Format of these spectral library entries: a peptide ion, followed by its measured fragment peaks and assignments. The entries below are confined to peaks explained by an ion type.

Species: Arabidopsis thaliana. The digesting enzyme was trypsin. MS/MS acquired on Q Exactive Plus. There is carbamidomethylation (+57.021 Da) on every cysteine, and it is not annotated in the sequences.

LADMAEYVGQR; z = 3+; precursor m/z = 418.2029
102.055, 0.21 (E immonium)
104.053, 0.07 (M immonium)
136.076, 0.96 (Y immonium)
157.133, 0.07 (a2)
158.092, 0.04 (y1-NH3)
175.119, 0.29 (y1)
185.129, 0.07 (b2)
300.155, 0.19 (b3)
303.179, 0.05 (y2)
318.112, 0.11 (int(ADM))
332.127, 0.06 (int(MAE))
360.199, 1.00 (y3)
389.148, 0.05 (int(ADMA))
459.267, 0.43 (y4)
502.233, 0.05 (b5)
622.330, 0.19 (y5)
631.273, 0.05 (b6)
751.368, 0.04 (y6)
822.417, 0.06 (y7)
Confidence: near certain

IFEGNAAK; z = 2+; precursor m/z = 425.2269
84.045, 0.05 (E-H2O immonium)
84.081, 0.08 (K-NH3 immonium)
86.097, 1.00 (L/I immonium)
87.056, 0.02 (N immonium)
102.055, 0.03 (E immonium)
120.081, 0.30 (F immonium)
129.103, 0.15 (y1-H2O)
130.086, 0.05 (y1-NH3)
143.081, 0.03 (int(AA))
147.113, 0.10 (y1)
218.150, 0.05 (y2)
233.165, 0.26 (a2)
243.108, 0.02 (int(GNA))
249.124, 0.02 (int(FE-CO))
261.160, 0.06 (b2)
277.119, 0.02 (int(FE))
283.104, 0.02 (int(EGN-H2O))
289.188, 0.03 (y3)
301.115, 0.02 (int(EGN))
314.147, 0.02 (int(GNAA))
372.153, 0.02 (int(EGNA))
460.252, 0.10 (y5)
571.284, 0.04 (y6-H2O)
589.294, 0.26 (y6)
736.364, 0.20 (y7)
Confidence: near certain

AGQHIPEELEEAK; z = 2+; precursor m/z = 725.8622
101.071, 0.09 (a2)
102.055, 0.04 (E immonium)
110.072, 0.21 (H immonium)
129.066, 0.02 (b2)
129.102, 0.13 (y1-H2O)
130.086, 0.05 (y1-NH3)
147.113, 0.13 (y1)
200.139, 0.03 (y2-H2O)
218.150, 0.17 (y2)
223.155, 0.10 (int(HI-CO))
251.150, 0.13 (int(HI))
257.123, 0.04 (b3)
259.091, 0.02 (int(EE))
266.125, 0.02 (int(QH))
323.146, 0.03 (int(GQH))
329.181, 0.06 (y3-H2O)
347.193, 0.06 (y3)
356.144, 0.05 (int(PEE))
366.188, 0.23 (a4)
377.156, 0.02 (b4-NH3)
379.207, 0.03 (int(QHI))
394.183, 0.50 (b4)
436.228, 0.02 (int(GQHI))
469.228, 0.04 (int(IPEE))
476.233, 0.06 (y4)
479.273, 0.32 (a5)
490.239, 0.03 (b5-NH3)
507.268, 0.47 (b5)
552.769, 0.03 (b10++)
589.310, 0.05 (y5)
597.801, 0.05 (y10++)
598.267, 0.05 (int(PEELE))
716.850, 0.04 (parent-H2O++)
718.366, 0.06 (y6)
847.409, 0.03 (y7)
862.406, 0.06 (b8)
926.440, 0.03 (y8-H2O)
944.456, 1.00 (y8)
975.492, 0.03 (b9)
1057.540, 0.16 (y9)
1104.524, 0.02 (b10)
1194.593, 0.05 (y10)
1233.557, 0.04 (b11)
Confidence: near certain